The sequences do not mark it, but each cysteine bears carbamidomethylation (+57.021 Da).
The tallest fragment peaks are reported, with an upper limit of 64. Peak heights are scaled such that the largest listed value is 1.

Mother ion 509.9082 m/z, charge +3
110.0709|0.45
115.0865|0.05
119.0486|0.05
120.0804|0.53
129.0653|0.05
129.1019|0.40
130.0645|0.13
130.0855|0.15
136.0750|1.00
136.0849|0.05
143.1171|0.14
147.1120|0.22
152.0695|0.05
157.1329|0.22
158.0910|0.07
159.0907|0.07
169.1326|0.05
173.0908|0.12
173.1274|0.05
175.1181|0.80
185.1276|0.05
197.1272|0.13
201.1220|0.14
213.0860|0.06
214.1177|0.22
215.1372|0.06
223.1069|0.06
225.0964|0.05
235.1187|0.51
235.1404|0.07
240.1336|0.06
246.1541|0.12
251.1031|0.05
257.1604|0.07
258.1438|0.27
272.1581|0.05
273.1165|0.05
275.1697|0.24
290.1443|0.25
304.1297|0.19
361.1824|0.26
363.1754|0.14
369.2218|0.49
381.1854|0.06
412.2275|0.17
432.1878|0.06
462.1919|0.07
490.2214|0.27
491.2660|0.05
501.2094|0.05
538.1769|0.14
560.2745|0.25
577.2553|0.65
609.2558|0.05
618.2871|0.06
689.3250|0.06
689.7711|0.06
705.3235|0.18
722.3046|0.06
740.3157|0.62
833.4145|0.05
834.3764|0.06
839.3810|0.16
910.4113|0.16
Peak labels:
- 175.1181: y1 +R
- 290.1443: y2 +D
- 361.1824: y3 +A
- 490.2214: y4 +E
- 577.2553: y5 +S
- 740.3157: y6 +Y
- 839.3810: y7 +V
- 910.4113: y8 +A
- 304.1297: b3 +M[Oxidation]GV
- 432.1878: b4 +Q
- 618.2871: b6 +SV
- 689.3250: b7 +A
- 158.0910: y1-NH3
- 273.1165: y2-NH3
- 722.3046: y6-H2O
- 240.1336: b3-CH4SO
- 501.2094: b5-H2O
- 223.1069: int(YS-CO)
- 251.1031: int(YS)
- 258.1438: int(SVA)
- 136.0750: immonium Y
Peptide call: M[Oxidation]GVQSVAVYSEADR
Confidence: very strong
Mods: oxidation on M1; Calculated monoisotopic mass: 1526.7035 Da; Backbone bonds with an ion: 10 of 13; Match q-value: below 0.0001; From protein: Methylcrotonoyl-CoA carboxylase subunit alpha, mitochondrial (Mccc1, Q99MR8); Taxon: Mus musculus; Measured neutral mass: 1526.703 Da; Residues whose order the peaks leave open: M1-V3, S5-V6

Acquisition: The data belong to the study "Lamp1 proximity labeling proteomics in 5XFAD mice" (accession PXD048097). Organism: Mus musculus. The protein sample was treated with trypsin for digestion. Acquisition details: instrument Q Exactive, fragmentation HCD.